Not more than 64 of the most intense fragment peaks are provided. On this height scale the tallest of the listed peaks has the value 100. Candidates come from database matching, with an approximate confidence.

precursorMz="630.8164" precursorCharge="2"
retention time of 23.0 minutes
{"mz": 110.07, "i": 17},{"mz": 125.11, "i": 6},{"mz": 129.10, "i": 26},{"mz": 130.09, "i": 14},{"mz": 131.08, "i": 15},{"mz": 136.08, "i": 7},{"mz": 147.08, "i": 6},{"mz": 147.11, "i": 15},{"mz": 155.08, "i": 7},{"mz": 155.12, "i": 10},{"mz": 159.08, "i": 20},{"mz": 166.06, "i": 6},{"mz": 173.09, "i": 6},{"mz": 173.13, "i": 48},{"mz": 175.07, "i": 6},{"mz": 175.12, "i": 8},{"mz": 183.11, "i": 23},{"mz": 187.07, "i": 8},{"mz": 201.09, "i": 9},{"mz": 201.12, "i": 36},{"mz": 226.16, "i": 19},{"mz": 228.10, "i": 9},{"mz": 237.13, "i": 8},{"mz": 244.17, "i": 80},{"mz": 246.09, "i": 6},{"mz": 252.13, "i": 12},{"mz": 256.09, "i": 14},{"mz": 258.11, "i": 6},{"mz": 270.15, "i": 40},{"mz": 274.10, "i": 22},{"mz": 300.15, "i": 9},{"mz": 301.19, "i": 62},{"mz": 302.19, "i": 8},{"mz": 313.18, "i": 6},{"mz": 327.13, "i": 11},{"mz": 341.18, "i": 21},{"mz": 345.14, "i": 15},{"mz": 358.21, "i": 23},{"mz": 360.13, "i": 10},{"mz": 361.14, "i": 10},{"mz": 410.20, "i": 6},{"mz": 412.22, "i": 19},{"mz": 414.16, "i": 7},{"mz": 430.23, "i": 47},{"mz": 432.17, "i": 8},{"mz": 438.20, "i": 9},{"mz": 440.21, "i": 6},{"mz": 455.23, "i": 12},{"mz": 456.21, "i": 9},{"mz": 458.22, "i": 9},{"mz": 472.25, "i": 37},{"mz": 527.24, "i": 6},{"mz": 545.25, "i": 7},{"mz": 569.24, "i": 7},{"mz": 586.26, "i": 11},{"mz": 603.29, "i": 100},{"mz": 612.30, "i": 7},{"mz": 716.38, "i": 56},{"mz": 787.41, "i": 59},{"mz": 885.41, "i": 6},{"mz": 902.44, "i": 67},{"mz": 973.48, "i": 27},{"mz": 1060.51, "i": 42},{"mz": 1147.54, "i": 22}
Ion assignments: 147.11 y1; 244.17 y2; 358.21 y3; 472.25 y4; 603.29 y5; 716.38 y6; 787.41 y7; 902.44 y8; 973.48 y9; 1060.51 y10; 1147.54 y11; 201.12 b2; 545.25 b6; 129.10 y1-H2O; 130.09 y1-NH3; 226.16 y2-H2O; 455.23 y4-NH3; 586.26 y5-NH3; 183.11 b2-H2O; 270.15 b3-H2O; 341.18 b4-H2O; 456.21 b5-H2O; 527.24 b6-H2O; 885.41 b9-H2O; 173.13 a2; 131.08 internal-SA-CO; 147.08 internal-SS-CO; 159.08 internal-SA; 175.07 internal-SS; 187.07 internal-AD; 246.09 internal-MN; 256.09 internal-SAD-H2O; 258.11 internal-ADA; 274.10 internal-SAD; 300.15 internal-DAI; 345.14 internal-SADA; 360.13 internal-MNN; 361.14 internal-SSAD
Ranked matches: {"LSSADAIMNNPK": "confident, 99%"}
PTMs: none | Precursor mass error: +0.2 ppm | Bond coverage: 11 of 11 | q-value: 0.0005 | Cleavage: one end was not made by the enzyme | Order taken from the database: none

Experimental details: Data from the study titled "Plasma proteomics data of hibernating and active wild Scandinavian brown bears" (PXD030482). Organism: Ursus arctos arctos. Sample conditions: material: blood plasma (EDTA); extract: 50K MWCO filter permeate. Proteins were subjected to digestion with trypsin. The mass spectrometer used was Q Exactive HF, with HCD as the fragmentation method.